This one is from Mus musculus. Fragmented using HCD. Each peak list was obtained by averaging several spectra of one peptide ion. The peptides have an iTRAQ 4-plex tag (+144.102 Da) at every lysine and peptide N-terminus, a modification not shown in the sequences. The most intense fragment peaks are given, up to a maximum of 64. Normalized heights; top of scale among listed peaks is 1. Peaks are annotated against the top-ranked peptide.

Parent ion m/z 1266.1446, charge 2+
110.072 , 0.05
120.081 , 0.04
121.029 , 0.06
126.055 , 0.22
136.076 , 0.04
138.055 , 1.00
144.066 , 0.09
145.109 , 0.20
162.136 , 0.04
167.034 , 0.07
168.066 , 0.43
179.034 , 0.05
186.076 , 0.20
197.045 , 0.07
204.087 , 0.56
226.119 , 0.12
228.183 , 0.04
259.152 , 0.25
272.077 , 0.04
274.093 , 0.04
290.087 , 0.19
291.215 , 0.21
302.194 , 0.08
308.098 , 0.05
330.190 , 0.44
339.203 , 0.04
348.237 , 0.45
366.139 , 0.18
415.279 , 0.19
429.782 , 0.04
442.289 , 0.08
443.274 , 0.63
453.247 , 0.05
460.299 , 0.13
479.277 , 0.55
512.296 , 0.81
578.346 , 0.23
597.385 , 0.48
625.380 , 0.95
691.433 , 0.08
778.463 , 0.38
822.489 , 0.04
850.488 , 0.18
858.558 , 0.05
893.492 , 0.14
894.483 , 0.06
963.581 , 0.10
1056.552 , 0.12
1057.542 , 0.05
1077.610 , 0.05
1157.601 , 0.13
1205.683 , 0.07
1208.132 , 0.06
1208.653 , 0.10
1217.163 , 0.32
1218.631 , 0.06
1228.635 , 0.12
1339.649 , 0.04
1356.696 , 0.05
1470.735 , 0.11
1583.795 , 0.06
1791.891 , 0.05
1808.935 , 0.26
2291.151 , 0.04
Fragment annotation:
291.215 → y1 +K
348.237 → y2 +G
479.277 → y3 +M
578.346 → y4 +V
691.433 → y5 +L
778.463 → y6 +S
893.492 → y7 +D
1056.552 → y8 +Y
1157.601 → y9 +T
1228.635 → y10 +A
1356.696 → y11 +Q
1470.735 → y12 +N
1808.935 → y15 +PQL
259.152 → b1 +N
330.190 → b2 +A
443.274 → b3 +I
512.296 → b4-98
625.380 → b5-98
850.488 → b7-98
963.581 → b8-98
1077.610 → b9-98
1205.683 → b10-98
302.194 → a2
415.279 → a3
1217.163 → precursor-98^2+
226.119 → int PQ
339.203 → int LPQ
453.247 → int PQLN
136.076 → Y immonium
145.109 → intact tag
894.483 → y7 isotope
1057.542 → y8 isotope
Candidate: NAIS(ph)LPQLNQATYDSLVMGK (very strong, 99%)
Mods: phosphorylation on S4; Chemical formula: C102[13C]6H180N27[15N]2O36PS; Explained intensity: 62%; Cleavages seen: 16 of 19; Protein match: Cdc42 effector protein 1 (Cdc42ep1, Q91W92); Order not fixed by the main ion series: S4-L5, P6-L8